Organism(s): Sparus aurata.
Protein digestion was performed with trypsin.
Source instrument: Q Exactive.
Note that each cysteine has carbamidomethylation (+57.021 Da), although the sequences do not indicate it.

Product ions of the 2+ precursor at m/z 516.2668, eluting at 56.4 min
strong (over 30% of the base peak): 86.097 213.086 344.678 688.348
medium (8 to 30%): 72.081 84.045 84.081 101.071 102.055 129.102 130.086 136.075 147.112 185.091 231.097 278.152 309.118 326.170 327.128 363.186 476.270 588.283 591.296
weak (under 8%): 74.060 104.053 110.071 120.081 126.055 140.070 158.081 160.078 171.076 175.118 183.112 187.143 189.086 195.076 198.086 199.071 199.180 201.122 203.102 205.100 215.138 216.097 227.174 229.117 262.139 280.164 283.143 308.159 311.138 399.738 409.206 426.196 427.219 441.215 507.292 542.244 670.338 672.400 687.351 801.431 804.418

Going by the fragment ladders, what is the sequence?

For precursor m/z 516.2668 and charge 2+: neutral mass 1030.519 Da.

Beginning at water plus a proton (19.018), read the y ions from the C-terminus:
y1 147.112: +128.094 = K
y2 262.139: +115.027 = D
y3 363.186: +101.047 = T
y4 476.270: +113.084 = L/I
y5 591.296: +115.026 = D
y6 688.348: +97.052 = P
y7 801.431: +113.083 = L/I
Going from the last y ion to the whole peptide (MH+): 230.10 = a gap that fits E + T, or M + V (order open)

From these steps alone: <230.10>LPDLTDK. Leu and Ile weigh the same, so both are written L.

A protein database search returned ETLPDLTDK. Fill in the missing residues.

230.10 Da is ET, whose residues add up to 230.090.
The whole peptide comes to 1030.518 Da, against 1030.519 measured.

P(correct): 99%
Assignments: imm. L/I (86.097) | y6 (688.348) | y6++ (344.678) | b2-H2O (213.086) | y1 (147.112) | y1-H2O (129.102) | y4 (476.270) | imm. E-H2O (84.045) | y3 (363.186) | a1 (102.055) | b3-H2O (326.170) | imm. K-NH3 (84.081) | y5 (591.296) | b2 (231.097) | y1-NH3 (130.086) | a2 (203.102) | internal PDLTD (542.244) | y2 (262.139) | y7 (801.431) | internal TL-CO (187.143) | internal DL-CO (201.122) | y6-H2O (670.338) | internal DL (229.117) | internal TLPD (427.219) | internal TL (215.138) | imm. T (74.060)